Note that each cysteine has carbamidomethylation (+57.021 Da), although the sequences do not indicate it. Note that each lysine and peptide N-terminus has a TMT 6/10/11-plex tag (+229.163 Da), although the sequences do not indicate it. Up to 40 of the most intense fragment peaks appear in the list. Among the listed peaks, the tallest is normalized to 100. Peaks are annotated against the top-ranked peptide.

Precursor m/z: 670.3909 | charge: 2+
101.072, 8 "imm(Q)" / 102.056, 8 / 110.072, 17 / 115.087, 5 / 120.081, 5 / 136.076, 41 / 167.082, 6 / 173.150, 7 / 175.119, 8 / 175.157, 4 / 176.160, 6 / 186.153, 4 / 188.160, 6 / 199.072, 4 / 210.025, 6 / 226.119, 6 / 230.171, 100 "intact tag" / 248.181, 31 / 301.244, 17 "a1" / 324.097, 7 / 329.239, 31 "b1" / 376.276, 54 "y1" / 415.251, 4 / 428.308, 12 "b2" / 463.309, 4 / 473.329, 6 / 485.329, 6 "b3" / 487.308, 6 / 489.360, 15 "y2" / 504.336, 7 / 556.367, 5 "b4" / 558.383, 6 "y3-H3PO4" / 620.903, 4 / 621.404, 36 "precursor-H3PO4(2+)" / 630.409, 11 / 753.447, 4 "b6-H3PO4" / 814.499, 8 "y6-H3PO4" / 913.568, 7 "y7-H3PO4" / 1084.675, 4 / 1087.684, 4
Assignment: VVGAQS[+79.9663]LK - 99%
Theoretical neutral mass: 1338.7678 Da
Intensity explained: 58%
Bond coverage: 6 of 7
Taxon: Homo sapiens
Measured neutral mass: 1338.767 Da

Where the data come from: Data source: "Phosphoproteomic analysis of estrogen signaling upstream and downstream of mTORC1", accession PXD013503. Taxon: Homo sapiens. Sample details: strain: MCF-7; material: cells; mixed conditions: estrogen; estrogen plus rapamycin. Recorded on Q Exactive.